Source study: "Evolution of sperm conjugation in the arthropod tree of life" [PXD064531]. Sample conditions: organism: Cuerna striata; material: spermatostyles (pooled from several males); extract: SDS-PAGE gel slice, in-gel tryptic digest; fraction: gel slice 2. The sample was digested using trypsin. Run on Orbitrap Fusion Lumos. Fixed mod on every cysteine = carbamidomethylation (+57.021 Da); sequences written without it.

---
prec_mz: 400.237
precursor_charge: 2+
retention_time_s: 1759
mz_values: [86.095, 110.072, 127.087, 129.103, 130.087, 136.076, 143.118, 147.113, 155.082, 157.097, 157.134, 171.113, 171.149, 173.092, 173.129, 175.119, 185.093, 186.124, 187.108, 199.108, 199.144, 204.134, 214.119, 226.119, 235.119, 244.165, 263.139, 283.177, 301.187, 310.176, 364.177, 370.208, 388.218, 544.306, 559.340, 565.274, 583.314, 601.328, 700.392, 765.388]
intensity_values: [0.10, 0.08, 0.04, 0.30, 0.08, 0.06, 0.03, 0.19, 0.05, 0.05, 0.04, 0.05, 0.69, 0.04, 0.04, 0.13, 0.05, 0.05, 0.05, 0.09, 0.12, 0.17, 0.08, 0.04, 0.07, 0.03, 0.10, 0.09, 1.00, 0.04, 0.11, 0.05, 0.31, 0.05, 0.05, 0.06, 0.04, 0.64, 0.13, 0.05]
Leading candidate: VVGGVSPGK (near certain)
Mods: none; Calculated mass: 798.4600 Da; Matched intensity: 78%; Bonds covered: 7 of 8; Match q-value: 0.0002; Measured neutral mass: 798.459 Da
Fragment ions:
mz,ion
301.187,y3
171.149,a2
601.328,y7
388.218,y4
129.103,y1-H2O
147.113,y1
204.134,y2
700.392,y8
199.144,b2
283.177,y3-H2O
130.087,y1-NH3
214.119,int. VGG
544.306,y6
186.124,y2-H2O
370.208,y4-H2O
157.097,int. VG
185.093,int. SP
187.108,y2-NH3
155.082,int. PG
583.314,y7-H2O
127.087,int. PG-CO